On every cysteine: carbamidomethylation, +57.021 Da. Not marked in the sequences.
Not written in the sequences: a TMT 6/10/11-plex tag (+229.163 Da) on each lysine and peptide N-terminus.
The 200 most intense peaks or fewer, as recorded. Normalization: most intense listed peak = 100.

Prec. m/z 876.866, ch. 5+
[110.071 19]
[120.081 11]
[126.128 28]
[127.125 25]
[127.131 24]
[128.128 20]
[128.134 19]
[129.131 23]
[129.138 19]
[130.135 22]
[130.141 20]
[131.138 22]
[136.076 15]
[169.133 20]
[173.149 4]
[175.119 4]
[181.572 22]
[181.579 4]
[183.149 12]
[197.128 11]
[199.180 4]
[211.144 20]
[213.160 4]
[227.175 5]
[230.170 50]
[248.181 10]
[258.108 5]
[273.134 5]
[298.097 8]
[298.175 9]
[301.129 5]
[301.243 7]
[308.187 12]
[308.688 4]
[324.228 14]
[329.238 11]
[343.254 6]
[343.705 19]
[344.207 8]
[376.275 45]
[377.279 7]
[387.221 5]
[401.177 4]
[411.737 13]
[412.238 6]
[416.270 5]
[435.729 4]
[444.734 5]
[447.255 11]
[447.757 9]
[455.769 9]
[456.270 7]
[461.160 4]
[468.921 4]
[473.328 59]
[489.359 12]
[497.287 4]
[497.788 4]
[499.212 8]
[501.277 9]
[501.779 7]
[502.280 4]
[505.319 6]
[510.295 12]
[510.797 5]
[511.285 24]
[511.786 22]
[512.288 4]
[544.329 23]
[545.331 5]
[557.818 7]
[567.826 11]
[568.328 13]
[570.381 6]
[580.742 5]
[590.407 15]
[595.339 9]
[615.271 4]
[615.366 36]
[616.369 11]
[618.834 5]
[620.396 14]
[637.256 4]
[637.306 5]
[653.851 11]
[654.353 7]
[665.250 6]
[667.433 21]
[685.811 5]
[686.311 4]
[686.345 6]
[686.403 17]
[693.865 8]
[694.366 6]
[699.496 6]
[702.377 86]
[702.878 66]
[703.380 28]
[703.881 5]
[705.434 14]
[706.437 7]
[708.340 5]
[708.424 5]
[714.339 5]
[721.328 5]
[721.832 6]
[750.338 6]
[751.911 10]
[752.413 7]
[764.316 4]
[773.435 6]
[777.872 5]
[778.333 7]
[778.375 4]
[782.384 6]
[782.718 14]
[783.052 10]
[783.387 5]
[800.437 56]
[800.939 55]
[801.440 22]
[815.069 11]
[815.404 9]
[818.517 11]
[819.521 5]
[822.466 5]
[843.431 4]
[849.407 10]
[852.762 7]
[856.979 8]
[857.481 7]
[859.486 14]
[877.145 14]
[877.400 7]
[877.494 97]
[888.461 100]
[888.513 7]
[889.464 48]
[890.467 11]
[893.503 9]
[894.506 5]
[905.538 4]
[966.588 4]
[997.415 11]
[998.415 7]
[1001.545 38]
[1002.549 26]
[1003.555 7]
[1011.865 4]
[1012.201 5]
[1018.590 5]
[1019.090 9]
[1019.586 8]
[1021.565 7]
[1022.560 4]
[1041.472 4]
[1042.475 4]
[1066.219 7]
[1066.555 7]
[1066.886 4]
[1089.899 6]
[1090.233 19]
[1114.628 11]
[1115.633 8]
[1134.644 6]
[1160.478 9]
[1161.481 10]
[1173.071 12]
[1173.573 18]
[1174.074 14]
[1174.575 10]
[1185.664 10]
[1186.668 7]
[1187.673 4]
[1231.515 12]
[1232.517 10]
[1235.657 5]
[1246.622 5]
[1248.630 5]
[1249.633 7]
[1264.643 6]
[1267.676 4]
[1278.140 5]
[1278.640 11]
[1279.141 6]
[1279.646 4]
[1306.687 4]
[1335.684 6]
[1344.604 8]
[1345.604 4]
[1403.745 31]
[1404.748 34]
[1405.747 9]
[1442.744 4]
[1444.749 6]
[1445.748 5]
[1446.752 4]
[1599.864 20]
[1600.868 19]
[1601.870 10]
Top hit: VSQAASDLLAYCEAHVREDPLIIPVPASENPFREK (confident)
PTMs: only the fixed ones
Monoisotopic mass: 4379.2990 Da
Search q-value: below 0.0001
Order not shown by the fragments: Y11-D19, P20-L21, S28-E29, P31-R33
Peaks accounted for: 110.071 (H immonium), 120.081 (F immonium), 126.128 (reporter), 127.125 (reporter), 127.131 (reporter), 128.128 (reporter), 128.134 (reporter), 129.131 (reporter), 129.138 (reporter), 130.135 (reporter), 130.141 (reporter), 131.138 (reporter), 136.076 (Y immonium), 169.133 (PV-CO internal), 183.149 (PL-CO internal), 197.128 (PV internal), 199.180 (LL-CO internal), 211.144 (PL internal), 227.175 (LL internal), 230.170 (cleaved tag), 301.243 (a1), 324.228 (PLI internal), 329.238 (b1), 376.275 (y1), 377.279 (y1 isotope), 401.177 (RED internal), 416.270 (b2), 499.212 (PASEN internal), 505.319 (y2), 510.295 (y6++), 510.797 (y6++ isotope), 544.329 (b3), 545.331 (b3 isotope), 615.366 (b4), 616.369 (b4 isotope), 653.851 (y9++), 654.353 (y9++ isotope), 686.403 (b5), 693.865 (y10-NH3++), 694.366 (y10-NH3++ isotope), 702.377 (y10++), 702.878 (y10++ isotope), 703.380 (y10++ 2nd isotope), 703.881 (y10++ 3rd isotope), 751.911 (y11++), 752.413 (y11++ isotope), 773.435 (b6), 782.384 (b19+++), 782.718 (b19+++ isotope), 783.052 (b19+++ 2nd isotope), 783.387 (b19+++ 3rd isotope), 800.437 (y12++), 800.939 (y12++ isotope), 801.440 (y12++ 2nd isotope), 856.979 (y13++), 857.481 (y13++ isotope), 888.461 (b7), 888.513 (y5-NH3), 889.464 (b7 isotope), 890.467 (b7 2nd isotope), 905.538 (y5), 1001.545 (b8), 1002.549 (b8 isotope), 1003.555 (b8 2nd isotope), 1018.590 (y16++), 1019.090 (y16++ isotope), 1019.586 (y16++ 2nd isotope), 1114.628 (b9), 1115.633 (b9 isotope), 1173.071 (b19++), 1173.573 (b19++ isotope), 1174.074 (b19++ 2nd isotope), 1174.575 (b19++ 3rd isotope), 1185.664 (b10), 1186.668 (b10 isotope), 1187.673 (b10 2nd isotope), 1235.657 (y8), 1278.140 (b21++), 1278.640 (b21++ isotope), 1279.141 (b21++ 2nd isotope), 1279.646 (b21++ 3rd isotope), 1306.687 (y9), 1335.684 (b34+++), 1403.745 (y10), 1404.748 (y10 isotope), 1405.747 (y10 2nd isotope), 1599.864 (y12), 1600.868 (y12 isotope), 1601.870 (y12 2nd isotope)

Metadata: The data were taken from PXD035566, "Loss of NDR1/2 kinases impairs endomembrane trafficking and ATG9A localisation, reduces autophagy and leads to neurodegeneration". Species of origin: Mus musculus. The study asks how loss of the kinases NDR1 and NDR2 in neurons affects brain proteostasis, endocytosis and autophagy. Hippocampi from five neuron-specific Ndr1/2 double knockout mice and five control littermates at postnatal day 20 were TMT 10-plex labelled and analysed for total proteome and phosphoproteome. Only two runs are deposited: one high-pH fraction of the total proteome acquired with two fragmentation methods. Experimental condition: strain: C57BL/6J background; material: hippocampus; time: postnatal day 20; extract: total proteome (phospho-enrichment flow-through), high-pH reversed-phase fraction; tmt mix: 5 control and 5 Ndr1/2 double knockout hippocampi; fraction: high-pH fraction 4. Digest: trypsin. MS instrument: Orbitrap Eclipse | fragmentation: HCD.